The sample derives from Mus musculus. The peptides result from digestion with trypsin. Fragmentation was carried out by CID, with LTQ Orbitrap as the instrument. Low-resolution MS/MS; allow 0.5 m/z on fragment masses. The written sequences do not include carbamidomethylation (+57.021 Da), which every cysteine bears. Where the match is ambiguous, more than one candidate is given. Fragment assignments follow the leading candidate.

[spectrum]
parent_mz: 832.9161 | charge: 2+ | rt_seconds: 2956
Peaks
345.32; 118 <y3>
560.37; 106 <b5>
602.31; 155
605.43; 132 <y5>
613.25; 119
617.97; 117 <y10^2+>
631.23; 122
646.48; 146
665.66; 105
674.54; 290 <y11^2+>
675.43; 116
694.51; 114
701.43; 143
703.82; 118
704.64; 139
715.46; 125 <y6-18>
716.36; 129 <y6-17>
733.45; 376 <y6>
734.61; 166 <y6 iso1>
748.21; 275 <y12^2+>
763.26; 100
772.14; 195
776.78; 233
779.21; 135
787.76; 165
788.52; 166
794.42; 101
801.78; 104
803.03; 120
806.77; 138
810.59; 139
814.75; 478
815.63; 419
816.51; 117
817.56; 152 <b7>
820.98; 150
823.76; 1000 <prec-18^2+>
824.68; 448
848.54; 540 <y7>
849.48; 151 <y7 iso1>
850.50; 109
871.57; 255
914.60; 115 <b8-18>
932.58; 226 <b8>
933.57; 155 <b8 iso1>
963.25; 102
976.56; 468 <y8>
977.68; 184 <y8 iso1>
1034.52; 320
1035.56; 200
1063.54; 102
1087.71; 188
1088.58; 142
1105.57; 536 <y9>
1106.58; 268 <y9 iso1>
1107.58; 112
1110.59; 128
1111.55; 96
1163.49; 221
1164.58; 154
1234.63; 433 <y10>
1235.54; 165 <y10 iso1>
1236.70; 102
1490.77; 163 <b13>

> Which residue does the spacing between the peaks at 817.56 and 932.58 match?
Difference 115.02, in line with aspartate (D) (residue mass 115.03).

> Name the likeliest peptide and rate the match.
LGFLEEKDQMEAVR
Reliability: secure, 99%
Runners-up: none found

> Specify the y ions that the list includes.
y3, y5, y6, y7, y8, y9, y10, y11 and y12.